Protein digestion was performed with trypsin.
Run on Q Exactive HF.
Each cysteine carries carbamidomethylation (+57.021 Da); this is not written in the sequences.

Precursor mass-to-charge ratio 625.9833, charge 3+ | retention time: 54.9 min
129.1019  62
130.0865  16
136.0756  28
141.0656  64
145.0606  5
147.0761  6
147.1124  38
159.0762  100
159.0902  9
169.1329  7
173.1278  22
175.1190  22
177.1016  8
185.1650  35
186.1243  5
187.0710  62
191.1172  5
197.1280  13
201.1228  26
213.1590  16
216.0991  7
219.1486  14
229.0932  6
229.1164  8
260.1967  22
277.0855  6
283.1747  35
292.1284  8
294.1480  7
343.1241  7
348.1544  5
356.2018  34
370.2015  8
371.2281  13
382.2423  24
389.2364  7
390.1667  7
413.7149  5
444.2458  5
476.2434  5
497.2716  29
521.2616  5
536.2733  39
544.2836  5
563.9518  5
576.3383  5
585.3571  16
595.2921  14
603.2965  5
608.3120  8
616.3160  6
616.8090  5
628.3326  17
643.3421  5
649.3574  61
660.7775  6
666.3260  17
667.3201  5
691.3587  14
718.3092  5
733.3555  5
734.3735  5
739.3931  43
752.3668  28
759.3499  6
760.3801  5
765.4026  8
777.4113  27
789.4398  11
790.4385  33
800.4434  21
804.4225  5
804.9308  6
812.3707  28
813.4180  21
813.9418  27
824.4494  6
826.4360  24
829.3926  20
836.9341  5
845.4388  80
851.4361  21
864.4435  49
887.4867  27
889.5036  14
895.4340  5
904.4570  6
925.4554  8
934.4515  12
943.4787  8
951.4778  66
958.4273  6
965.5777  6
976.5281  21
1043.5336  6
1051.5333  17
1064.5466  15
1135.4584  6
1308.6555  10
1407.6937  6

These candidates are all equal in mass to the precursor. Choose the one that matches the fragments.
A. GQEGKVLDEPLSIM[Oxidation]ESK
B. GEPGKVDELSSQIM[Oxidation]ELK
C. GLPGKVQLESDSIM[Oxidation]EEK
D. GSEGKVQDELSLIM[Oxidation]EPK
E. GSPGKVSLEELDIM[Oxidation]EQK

Answer: B

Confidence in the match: confident
Assignments: y1-18 = 129.1019; y1-17 = 130.0865; y1 = 147.1124; a2 = 159.0762; b2 = 187.0710; y2 = 260.1967; internal-PGK = 283.1747; y3-18 = 371.2281; internal-PGKV = 382.2423; y3 = 389.2364; internal-IM[Oxidation]E = 390.1667; y8-64^2+ = 444.2458; y8^2+ = 476.2434; internal-PGKVD = 497.2716; y4 = 536.2733; y5-64 = 585.3571; y5 = 649.3574; y6-17 = 760.3801; y6 = 777.4113; y7-64 = 800.4434; b8 = 812.3707; y15-17^2+ = 836.9341; y15^2+ = 845.4388; y7 = 864.4435; b9 = 925.4554; y8-17 = 934.4515; y8 = 951.4778; y9 = 1064.5466; y11 = 1308.6555; y12 = 1407.6937